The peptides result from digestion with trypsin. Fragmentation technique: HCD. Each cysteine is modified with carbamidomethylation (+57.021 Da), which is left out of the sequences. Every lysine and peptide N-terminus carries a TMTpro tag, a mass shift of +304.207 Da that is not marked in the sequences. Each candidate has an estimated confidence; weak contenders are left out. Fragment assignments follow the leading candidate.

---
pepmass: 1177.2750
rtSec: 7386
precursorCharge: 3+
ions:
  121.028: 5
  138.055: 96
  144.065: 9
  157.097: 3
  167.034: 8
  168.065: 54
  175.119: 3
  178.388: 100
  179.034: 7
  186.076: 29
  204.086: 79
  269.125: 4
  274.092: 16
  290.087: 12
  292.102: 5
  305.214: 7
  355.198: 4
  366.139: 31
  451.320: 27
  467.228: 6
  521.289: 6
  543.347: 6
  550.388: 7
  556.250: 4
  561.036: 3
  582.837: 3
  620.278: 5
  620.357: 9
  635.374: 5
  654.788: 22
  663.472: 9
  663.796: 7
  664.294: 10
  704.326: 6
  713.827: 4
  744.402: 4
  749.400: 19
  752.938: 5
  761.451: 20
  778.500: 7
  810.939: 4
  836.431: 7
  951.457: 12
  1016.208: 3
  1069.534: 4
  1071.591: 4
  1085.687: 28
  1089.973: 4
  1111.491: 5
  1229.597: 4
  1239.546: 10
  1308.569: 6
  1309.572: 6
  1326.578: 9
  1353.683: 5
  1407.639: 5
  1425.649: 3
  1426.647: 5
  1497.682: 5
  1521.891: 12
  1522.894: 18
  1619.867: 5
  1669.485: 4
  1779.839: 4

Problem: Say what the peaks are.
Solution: y1+ 451.320, y2+ 550.388, y3+ 663.472, y4+ 778.500, y7+ 1085.687, y7++ 543.347, y12+ 1619.867, b2+ 521.289, b3+ 620.357, b4+ 749.400, b5+ 836.431, b6+ 951.457, b7+ 1111.491, b8+ 1239.546, b9+ 1326.578, b10+ 1425.649, y12-H3PO4+ 1521.891, b9-H2O+ 1308.569, b10-H2O+ 1407.639, b14-H2O+ 1779.839, internal PGN 269.125, internal PPIDLV 635.374, intact tag 305.214, b9-H2O+ isotope 1309.572, b10+ isotope 1426.647, y12-H3PO4+ isotope 1522.894

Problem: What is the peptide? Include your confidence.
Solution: {"TDVESDCQSVASITIPGNVS[+79.9663]PPIDLVK": 0.99}